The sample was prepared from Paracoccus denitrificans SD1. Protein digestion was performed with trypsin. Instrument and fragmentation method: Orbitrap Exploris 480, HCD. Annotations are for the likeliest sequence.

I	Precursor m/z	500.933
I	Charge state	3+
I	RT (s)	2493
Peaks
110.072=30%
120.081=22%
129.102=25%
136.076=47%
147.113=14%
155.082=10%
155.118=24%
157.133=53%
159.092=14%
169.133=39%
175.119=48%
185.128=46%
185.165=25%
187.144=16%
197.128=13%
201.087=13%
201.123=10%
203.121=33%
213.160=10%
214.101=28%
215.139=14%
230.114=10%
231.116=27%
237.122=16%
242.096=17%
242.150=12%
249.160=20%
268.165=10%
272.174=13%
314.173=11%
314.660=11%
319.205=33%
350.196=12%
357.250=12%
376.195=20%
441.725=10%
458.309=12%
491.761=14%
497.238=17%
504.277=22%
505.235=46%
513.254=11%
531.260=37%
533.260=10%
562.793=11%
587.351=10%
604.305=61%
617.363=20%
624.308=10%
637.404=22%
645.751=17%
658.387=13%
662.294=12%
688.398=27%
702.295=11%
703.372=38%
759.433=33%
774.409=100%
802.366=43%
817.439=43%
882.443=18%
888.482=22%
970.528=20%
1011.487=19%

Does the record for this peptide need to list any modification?
None.

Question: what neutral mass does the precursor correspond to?
1499.777 Da, obtained as 3 × (m/z − 1.00728).

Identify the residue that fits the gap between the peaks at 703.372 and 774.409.
The interval measures 71.037 and matches alanine (A), residue mass 71.037.

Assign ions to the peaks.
{"y1": 175.119, "a2": 203.121, "b2": 231.116, "int. PVA": 268.165, "y3": 376.195, "y4": 505.235, "b5-H2O": 513.254, "b5": 531.260, "y5": 604.305, "y6": 703.372, "y7": 774.409, "y9": 970.528}

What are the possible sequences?
  VMATQPVAVVENSR [secure]
Probably co-isolated: LAEAIDLTR, charge 2, m/z 501.28; its peaks: b2 185.128, b3 314.173, y4 504.277, y5 617.363, y6 688.398, y7 817.439, y8 888.482